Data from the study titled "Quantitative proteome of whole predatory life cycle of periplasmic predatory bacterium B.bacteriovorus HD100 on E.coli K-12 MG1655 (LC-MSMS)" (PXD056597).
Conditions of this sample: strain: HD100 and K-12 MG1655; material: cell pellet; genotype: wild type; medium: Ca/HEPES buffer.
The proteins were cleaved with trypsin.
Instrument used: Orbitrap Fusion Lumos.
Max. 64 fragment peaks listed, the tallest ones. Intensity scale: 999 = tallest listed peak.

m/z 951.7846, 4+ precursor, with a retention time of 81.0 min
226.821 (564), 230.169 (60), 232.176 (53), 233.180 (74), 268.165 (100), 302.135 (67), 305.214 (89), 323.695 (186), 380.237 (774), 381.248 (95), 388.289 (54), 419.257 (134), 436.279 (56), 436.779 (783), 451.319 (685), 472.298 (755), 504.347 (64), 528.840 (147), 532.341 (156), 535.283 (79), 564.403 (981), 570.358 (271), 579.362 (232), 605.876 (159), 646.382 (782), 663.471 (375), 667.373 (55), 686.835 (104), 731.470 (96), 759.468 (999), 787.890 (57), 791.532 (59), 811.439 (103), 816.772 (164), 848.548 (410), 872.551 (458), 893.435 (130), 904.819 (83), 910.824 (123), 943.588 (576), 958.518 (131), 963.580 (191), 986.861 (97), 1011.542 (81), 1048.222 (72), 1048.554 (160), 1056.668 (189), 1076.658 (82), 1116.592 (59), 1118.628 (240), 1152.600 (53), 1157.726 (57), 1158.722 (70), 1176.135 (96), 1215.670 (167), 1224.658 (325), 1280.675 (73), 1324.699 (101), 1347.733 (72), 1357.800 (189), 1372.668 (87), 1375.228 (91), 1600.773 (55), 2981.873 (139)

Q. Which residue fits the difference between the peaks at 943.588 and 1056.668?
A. Measured gap 113.080 versus residue mass 113.084: a match to leucine or isoleucine (L/I).

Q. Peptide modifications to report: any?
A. Yes. Modification entry: a TMTpro tag on the N-terminus, a TMTpro tag on K14 and a TMTpro tag on K27.

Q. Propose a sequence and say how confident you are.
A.
1) [TMTpro]-NLNILALTAEPNGK[TMTpro]HTETSDIDGQVIK[TMTpro] - very high, 99%

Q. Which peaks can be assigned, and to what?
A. {"int. TAE": 302.135, "tag ion": 305.214, "b(1)": 419.257, "y(1)": 451.319, "a(2)": 504.347, "b(2)": 532.341, "y(2)": 564.403, "b(3)": 646.382, "y(3)": 663.471, "a(4)": 731.470, "b(4)": 759.468, "y(4)": 791.532, "y(5)": 848.548, "b(5)": 872.551, "b(6)": 943.588, "y(6)": 963.580, "b(7)": 1056.668, "y(7)": 1076.658, "y(15)(2+)": 1118.628, "b(8)": 1157.726, "b(8) iso1": 1158.722, "b(10)": 1357.800}

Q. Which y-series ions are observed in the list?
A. y1, y2, y3, y4, y5, y6, y7 and y15.

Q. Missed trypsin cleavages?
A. The count is 1, after K14.